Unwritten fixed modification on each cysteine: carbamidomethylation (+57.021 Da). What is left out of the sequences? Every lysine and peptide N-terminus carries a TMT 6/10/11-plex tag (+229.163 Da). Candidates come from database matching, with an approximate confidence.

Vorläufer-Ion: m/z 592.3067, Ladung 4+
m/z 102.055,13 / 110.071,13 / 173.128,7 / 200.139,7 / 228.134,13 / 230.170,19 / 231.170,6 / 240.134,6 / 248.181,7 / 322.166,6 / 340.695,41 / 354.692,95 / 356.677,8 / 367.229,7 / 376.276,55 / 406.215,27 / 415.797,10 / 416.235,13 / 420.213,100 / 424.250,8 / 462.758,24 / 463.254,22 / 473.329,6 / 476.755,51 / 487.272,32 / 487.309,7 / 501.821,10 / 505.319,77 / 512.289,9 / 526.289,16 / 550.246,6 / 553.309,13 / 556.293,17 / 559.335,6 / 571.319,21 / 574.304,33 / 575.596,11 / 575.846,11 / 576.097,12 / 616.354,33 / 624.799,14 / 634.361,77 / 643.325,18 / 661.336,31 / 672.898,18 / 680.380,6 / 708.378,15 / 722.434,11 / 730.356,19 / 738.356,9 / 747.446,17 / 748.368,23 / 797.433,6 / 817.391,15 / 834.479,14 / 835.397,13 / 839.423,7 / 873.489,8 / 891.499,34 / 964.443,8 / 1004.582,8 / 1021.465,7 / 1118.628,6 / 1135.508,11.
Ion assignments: 376.276 -> y1, 505.319 -> y2, 634.361 -> y3, 747.446 -> y4, 834.479 -> y5, 891.499 -> y6, 1004.582 -> y7, 1118.628 -> y8, 616.354 -> y9(2+), 416.235 -> b2, 487.272 -> b3, 574.304 -> b4, 661.336 -> b5, 748.368 -> b6, 835.397 -> b7, 964.443 -> b8, 1021.465 -> b9, 1135.508 -> b10, 487.309 -> y2-H2O, 873.489 -> y6-H2O, 556.293 -> b4-H2O, 643.325 -> b5-H2O, 730.356 -> b6-H2O, 817.391 -> b7-H2O, 200.139 -> int. NL-CO, 228.134 -> int. NL, 102.055 -> imm. E, 230.170 -> cleaved tag
Assignment: DAASSSSEGNLNLGSLEEK
P(correct): 99%
Other possibilities: nothing close
Elemental formula: C92[13C]8H166N24[15N]2O39
Share of listed intensity explained: 49%
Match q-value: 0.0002
From protein: A-kinase anchor protein 4 (AKAP4, Q5JQC9)
Location: 59-77
Measured neutral mass: 2365.198 Da
Stretches of unproven order: D1-A2

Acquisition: Biological source: Homo sapiens. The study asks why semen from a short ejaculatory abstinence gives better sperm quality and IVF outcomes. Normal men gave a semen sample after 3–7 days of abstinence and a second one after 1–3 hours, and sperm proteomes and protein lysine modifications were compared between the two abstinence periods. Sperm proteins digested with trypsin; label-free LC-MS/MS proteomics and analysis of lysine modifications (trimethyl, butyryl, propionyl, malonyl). Experimental condition: material: sperm from semen; clinical group: normal. Proteolysis was carried out with trypsin. The peptide ions were fragmented by HCD; the mass spectrometer was Orbitrap Fusion.